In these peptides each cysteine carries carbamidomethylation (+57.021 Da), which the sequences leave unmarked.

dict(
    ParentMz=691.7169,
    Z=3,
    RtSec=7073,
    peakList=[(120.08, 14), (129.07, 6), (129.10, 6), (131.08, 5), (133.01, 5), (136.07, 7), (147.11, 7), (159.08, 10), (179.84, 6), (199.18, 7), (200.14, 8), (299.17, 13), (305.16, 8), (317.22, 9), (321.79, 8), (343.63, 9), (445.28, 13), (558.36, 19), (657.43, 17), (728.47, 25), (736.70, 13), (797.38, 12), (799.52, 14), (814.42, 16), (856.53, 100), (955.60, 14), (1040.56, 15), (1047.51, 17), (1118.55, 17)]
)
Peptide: SAFGIEQVTGGAVGAAVLQGIK, 0.99
Elemental formula: C92H153N25O29; Calculated mass: 2072.1266 Da; Precursor mass error: +1.1 ppm; Backbone bonds with an ion: 11 of 21; Precursor neutral mass: 2072.129 Da
Assignments: {"y1": 147.11, "y3": 317.22, "y4": 445.28, "y5": 558.36, "y6": 657.43, "y7": 728.47, "y8": 799.52, "y9": 856.53, "y10": 955.60, "b2": 159.08, "b11": 1047.51, "b12": 1118.55, "y1-H2O": 129.10, "b8-H2O": 814.42, "a2": 131.08, "int GA": 129.07, "int LQG": 299.17, "Imm-F": 120.08}

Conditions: The sample derives from Staphylococcus aureus. 100 µg protein reduced (DTT), alkylated (iodoacetamide), trypsin digested, C18 cleaned; 500 ng on 50 cm PepMap C18 nanoLC, 155 min gradient; Orbitrap Fusion Lumos DDA, HCD, MS1 120k, MS2 30k. Protease used: trypsin. Note that the instrument was Orbitrap Fusion Lumos.